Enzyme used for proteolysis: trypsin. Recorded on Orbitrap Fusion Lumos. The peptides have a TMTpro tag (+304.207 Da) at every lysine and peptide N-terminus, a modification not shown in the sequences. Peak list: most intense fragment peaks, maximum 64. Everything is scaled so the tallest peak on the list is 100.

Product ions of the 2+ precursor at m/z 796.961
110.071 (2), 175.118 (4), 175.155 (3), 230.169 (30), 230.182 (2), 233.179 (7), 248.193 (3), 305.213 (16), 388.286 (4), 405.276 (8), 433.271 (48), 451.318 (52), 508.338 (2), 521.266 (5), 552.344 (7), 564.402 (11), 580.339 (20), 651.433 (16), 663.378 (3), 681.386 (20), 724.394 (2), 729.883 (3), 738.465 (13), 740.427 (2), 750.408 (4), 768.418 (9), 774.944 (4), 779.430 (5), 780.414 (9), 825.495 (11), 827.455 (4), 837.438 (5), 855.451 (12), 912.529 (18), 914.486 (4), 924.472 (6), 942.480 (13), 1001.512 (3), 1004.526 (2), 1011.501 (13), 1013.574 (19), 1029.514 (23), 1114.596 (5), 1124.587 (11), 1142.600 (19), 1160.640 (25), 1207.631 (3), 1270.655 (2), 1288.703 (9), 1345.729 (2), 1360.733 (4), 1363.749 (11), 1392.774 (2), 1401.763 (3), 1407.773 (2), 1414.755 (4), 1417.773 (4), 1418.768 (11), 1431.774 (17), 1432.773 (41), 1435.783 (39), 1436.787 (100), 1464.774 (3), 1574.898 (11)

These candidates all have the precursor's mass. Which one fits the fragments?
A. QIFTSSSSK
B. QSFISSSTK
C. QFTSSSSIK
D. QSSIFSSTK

The peptide is QFTSSSSIK (C).

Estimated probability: 0.99
Ions assigned: 451.32 [y1]; 564.40 [y2]; 651.43 [y3]; 738.47 [y4]; 825.50 [y5]; 912.53 [y6]; 1013.57 [y7]; 1160.64 [y8]; 433.27 [b1]; 580.34 [b2]; 681.39 [b3]; 768.42 [b4]; 855.45 [b5]; 942.48 [b6]; 1029.51 [b7]; 1142.60 [b8]; 663.38 [b3-H2O]; 750.41 [b4-H2O]; 837.44 [b5-H2O]; 924.47 [b6-H2O]; 1011.50 [b7-H2O]; 1124.59 [b8-H2O]; 405.28 [a1]; 552.34 [a2]; 740.43 [a4]; 827.46 [a5]; 914.49 [a6]; 1001.51 [a7]; 1114.60 [a8]; 305.21 [intact tag]